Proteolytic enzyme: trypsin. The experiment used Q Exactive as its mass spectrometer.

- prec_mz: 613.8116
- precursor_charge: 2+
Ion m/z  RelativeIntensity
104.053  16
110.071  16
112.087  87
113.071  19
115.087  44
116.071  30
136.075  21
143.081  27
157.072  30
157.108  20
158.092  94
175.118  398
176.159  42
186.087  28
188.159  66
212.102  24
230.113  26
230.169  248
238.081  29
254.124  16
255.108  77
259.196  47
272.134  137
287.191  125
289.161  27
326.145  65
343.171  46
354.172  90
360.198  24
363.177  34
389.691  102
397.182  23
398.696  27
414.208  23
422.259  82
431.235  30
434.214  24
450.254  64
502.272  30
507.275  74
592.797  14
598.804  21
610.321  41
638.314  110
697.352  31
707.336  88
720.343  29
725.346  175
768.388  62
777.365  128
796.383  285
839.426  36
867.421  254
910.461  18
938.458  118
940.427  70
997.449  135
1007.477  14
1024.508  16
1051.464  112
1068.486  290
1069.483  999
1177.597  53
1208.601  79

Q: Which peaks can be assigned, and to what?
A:
imm. M: 104.053
imm. R-NH3: 112.087
int AA-CO: 115.087
imm. Y: 136.075
int AA: 143.081
y1-H2O: 157.108
y1-NH3: 158.092
y1: 175.118
int AN: 186.087
int SAA-H2O: 212.102
int SAA: 230.113
intact tag: 230.169
a1: 259.196
y2-NH3: 272.134
b1: 287.191
y2: 289.161
y3-NH3: 343.171
y3: 360.198
y4-NH3: 414.208
a2: 422.259
y4: 431.235
b2: 450.254
y5: 502.272
b3: 507.275
a4: 610.321
b4: 638.314
a5: 697.352
b5-H2O: 707.336
y7: 720.343
b5: 725.346
a6: 768.388
y8: 777.365
b6: 796.383
a7: 839.426
b7: 867.421
a8: 910.461
b8: 938.458
y9: 940.427

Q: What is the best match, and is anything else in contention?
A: (+229.16)-GYGMSAAANR - 0.99

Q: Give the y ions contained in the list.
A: y1, y2, y3, y4, y5, y7, y8 and y9.

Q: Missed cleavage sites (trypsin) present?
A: Zero missed sites.

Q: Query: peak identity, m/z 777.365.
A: At m/z 777.365 the ion is y8, which denotes the last 8 residues (GMSAAANR), charge 1+.